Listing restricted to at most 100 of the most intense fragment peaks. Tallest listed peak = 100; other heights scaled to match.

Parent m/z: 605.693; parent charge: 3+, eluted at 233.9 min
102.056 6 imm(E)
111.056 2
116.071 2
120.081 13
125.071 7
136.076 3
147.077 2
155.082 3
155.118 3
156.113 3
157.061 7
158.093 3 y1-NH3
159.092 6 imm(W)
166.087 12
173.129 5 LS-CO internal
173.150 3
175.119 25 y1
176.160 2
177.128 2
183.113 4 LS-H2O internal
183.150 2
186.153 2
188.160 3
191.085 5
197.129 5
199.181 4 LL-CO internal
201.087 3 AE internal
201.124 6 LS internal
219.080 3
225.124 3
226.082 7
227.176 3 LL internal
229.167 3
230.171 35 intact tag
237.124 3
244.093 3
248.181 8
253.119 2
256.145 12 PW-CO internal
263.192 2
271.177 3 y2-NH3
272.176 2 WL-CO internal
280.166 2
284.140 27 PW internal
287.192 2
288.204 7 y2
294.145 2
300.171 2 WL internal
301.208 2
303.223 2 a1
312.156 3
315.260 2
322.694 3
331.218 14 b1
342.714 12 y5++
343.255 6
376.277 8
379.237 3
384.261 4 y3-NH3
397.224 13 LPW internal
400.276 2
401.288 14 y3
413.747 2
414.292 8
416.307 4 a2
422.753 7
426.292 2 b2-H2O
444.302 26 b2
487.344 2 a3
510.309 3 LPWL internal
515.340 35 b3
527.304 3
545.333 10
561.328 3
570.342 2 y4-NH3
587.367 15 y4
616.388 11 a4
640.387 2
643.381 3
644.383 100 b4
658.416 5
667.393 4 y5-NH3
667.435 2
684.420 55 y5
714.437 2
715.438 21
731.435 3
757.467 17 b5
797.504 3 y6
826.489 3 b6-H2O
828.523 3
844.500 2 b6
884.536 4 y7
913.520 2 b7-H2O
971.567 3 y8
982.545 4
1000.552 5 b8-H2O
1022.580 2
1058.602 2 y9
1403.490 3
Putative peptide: (+229.16)-TIAELSSSLPWLLR
ID confidence: confident, 99%
Modified residues: a TMT 6/10/11-plex tag on the N-terminus | Monoisotopic mass: 1814.0505 Da | Matched intensity: 69% | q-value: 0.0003 | Protein's organism: Emiliania huxleyi | Stretches of unproven order: none

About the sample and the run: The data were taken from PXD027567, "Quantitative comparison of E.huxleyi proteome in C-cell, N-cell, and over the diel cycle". The sample was prepared from Emiliania huxleyi. Digest: trypsin. Tandem mass spectra were obtained on Q Exactive HF by means of HCD fragmentation.